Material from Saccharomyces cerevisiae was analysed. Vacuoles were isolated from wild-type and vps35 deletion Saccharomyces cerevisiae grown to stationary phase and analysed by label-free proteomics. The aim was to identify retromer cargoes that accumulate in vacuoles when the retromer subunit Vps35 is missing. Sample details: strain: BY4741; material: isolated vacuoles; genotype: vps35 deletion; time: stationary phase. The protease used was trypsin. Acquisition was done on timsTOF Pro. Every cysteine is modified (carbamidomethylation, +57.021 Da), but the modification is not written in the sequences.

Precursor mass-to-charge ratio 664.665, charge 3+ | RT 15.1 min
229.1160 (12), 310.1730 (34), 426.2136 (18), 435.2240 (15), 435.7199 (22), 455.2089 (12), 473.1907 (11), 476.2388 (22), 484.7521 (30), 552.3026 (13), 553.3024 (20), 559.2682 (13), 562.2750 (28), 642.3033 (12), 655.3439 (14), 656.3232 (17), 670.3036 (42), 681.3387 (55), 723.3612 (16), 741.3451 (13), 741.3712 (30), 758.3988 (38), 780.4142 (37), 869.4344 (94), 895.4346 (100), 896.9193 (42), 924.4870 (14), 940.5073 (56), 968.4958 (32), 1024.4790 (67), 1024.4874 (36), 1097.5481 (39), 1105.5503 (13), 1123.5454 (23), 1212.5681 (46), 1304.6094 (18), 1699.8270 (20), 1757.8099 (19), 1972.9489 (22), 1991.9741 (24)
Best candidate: AKPLEDSQVEDVEEIYK
Confidence in the match: 0.99
Other candidates: n/a
PTMs: none; Elemental formula: C87H138N20O33; Calculated mass: 1990.9735 Da; Matched intensity: 75%; Bonds covered: 9 of 16; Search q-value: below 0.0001; Protein: Sterol 3-beta-glucosyltransferase (ATG26, Q06321); Protein positions: 481-497; Protein's organism: Saccharomyces cerevisiae; Precursor neutral mass: 1990.973 Da; Residues the ladder does not order: A1-K2, P3-S7, E14-I15, Y16-K17
Fragment ions: 310.1730 = y(2); 552.3026 = y(4); 681.3387 = y(5); 780.4142 = y(6); 895.4346 = y(7); 1024.4874 = y(8); 1123.5454 = y(9); 562.2750 = y(9)++; 896.9193 = y(15)++; 741.3712 = b(7); 869.4344 = b(8); 435.2240 = b(8)++; 968.4958 = b(9); 484.7521 = b(9)++; 1097.5481 = b(10); 1212.5681 = b(11); 656.3232 = b(12)++; 1105.5503 = y(9)-H2O; 723.3612 = b(7)-H2O; 426.2136 = b(8)-H2O++; 476.2388 = b(9)-NH3++; 940.5073 = a(9); 1991.9741 = p; 229.1160 = int. VE; 455.2089 = int. PLED; 670.3036 = int. PLEDSQ